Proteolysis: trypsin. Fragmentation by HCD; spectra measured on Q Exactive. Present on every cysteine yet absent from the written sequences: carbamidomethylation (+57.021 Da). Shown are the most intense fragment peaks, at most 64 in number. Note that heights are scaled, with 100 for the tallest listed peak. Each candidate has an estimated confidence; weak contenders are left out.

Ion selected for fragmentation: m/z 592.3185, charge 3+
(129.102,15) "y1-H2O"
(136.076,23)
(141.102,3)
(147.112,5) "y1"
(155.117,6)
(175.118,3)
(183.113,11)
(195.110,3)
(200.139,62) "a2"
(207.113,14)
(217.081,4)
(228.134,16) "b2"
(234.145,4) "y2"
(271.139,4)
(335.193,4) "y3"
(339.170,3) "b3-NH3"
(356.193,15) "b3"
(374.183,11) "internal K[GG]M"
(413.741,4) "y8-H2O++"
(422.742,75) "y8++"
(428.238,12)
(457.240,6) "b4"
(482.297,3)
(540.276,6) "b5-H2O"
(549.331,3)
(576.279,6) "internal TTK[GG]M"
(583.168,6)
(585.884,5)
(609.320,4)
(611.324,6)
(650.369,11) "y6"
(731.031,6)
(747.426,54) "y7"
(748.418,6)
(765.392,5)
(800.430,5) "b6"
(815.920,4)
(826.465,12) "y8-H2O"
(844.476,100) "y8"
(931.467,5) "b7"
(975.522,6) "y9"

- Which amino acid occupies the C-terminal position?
  Lysine, K.

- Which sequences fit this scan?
  * NLQTTK[GG]MPPTTLTSK, confident